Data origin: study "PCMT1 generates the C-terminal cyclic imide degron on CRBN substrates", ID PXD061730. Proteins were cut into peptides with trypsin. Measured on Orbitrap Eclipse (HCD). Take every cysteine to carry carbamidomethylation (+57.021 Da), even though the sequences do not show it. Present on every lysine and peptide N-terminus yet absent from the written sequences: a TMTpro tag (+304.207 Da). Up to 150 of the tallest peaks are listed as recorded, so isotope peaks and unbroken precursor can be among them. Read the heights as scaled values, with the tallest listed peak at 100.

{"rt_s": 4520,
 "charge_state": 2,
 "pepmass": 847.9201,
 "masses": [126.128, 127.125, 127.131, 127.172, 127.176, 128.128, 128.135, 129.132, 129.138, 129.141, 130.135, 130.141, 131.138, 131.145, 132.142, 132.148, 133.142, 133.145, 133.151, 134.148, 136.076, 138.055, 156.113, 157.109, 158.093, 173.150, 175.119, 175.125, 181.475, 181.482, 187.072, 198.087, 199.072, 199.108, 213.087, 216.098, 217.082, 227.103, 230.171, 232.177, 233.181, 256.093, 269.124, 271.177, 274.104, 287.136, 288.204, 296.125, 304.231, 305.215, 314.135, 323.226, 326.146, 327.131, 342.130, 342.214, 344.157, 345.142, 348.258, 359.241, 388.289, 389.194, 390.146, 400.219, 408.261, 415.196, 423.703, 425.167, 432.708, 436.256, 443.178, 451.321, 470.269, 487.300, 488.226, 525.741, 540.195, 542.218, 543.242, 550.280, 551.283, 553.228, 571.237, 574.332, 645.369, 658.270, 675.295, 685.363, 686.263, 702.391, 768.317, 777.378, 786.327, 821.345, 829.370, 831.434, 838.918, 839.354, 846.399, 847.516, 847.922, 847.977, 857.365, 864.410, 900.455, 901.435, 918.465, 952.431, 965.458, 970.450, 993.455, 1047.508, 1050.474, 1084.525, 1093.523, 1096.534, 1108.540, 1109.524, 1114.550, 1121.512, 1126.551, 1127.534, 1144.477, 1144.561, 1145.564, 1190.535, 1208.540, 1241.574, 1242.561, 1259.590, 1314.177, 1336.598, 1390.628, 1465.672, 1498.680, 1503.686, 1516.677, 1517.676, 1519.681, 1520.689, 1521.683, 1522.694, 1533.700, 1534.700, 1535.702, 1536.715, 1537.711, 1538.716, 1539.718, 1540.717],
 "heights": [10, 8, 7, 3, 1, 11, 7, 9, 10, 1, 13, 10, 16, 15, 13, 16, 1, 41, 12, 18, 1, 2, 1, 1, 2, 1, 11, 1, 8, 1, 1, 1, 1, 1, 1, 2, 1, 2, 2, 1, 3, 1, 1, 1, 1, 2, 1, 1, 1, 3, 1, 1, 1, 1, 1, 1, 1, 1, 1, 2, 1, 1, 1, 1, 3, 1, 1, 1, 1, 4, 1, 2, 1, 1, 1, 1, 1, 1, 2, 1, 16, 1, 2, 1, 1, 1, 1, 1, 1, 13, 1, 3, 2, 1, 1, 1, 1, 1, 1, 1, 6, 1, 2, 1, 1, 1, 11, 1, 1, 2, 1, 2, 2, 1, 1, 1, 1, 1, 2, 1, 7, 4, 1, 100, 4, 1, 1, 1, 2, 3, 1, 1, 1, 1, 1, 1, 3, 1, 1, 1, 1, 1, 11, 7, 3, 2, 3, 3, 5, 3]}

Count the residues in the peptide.
13 residues.

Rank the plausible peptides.
MDPESEGASQALR (99%)

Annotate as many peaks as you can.
126.128,reporter
127.125,reporter
127.131,reporter
128.128,reporter
128.135,reporter
129.132,reporter
129.138,reporter
129.141,reporter
130.135,reporter
130.141,reporter
131.138,reporter
131.145,reporter
132.142,reporter
132.148,reporter
133.142,reporter
133.145,reporter
133.151,reporter
134.148,reporter
157.109,y1-18
158.093,y1-17
175.119,y1
187.072,internal-EG
198.087,internal-SQ-18
199.072,internal-ES-18
199.108,internal-PE-28
213.087,internal-DP
216.098,internal-SQ
217.082,internal-ES
227.103,internal-PE
256.093,internal-SEG-18
269.124,internal-ASQ-18
271.177,y2-17
274.104,internal-SEG
287.136,internal-ASQ
288.204,y2
296.125,internal-PES-18
305.215,cleaved tag
314.135,internal-PES
342.130,internal-DPE
342.214,y3-17
344.157,internal-GASQ
345.142,internal-SEGA
359.241,y3
400.219,internal-SQAL
408.261,a1
436.256,b1
443.178,internal-PESE
470.269,y4-17
487.300,y4
551.283,b2
571.237,internal-PESEGA
574.332,y5
645.369,y6
685.363,y7-17
702.391,y7
777.378,b4
831.434,y8
838.918,parent-18^2
847.922,parent^2
864.410,b5
900.455,y9-18
901.435,y9-17
918.465,y9
965.458,a6
993.455,b6
1047.508,y10
1050.474,b7
1093.523,a8
1121.512,b8
1126.551,y11-18
1127.534,y11-17
1144.561,y11
1145.564,y11 isotope
1190.535,b9-18
1208.540,b9
1241.574,y12-18
1242.561,y12-17
1259.590,y12
1336.598,b10
1503.686,b12-17

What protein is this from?
Pre-B-cell leukemia transcription factor-interacting protein 1 (Pbxip1, Q3TVI8, Mus musculus), residues 30 to 42.

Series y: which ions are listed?
y1, y2, y3, y4, y5, y6, y7, y8, y9, y10, y11 and y12.